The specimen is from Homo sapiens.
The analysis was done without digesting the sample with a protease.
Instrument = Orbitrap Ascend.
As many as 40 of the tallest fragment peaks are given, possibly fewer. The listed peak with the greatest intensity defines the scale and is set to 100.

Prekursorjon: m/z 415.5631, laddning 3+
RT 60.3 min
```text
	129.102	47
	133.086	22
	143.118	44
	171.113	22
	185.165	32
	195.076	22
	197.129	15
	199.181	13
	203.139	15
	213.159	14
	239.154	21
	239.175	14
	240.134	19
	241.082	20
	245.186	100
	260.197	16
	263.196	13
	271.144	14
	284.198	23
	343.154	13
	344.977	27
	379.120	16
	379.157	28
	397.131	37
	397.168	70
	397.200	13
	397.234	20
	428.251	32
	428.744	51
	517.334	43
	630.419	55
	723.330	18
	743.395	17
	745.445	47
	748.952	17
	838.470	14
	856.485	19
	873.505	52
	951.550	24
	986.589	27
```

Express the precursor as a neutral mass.
The expression (m/z − 1.00728) × 3 evaluates to 1243.667 Da.

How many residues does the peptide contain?
Residue count: 10.

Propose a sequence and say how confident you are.
EELQDIKEKI
Posterior probability: 99%

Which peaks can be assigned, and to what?
241.082 (b2-H2O); 260.197 (y2); 428.251 (y7-H2O++); 428.744 (y7-NH3++); 517.334 (y4); 630.419 (y5); 745.445 (y6); 856.485 (y7-NH3); 873.505 (y7); 986.589 (y8)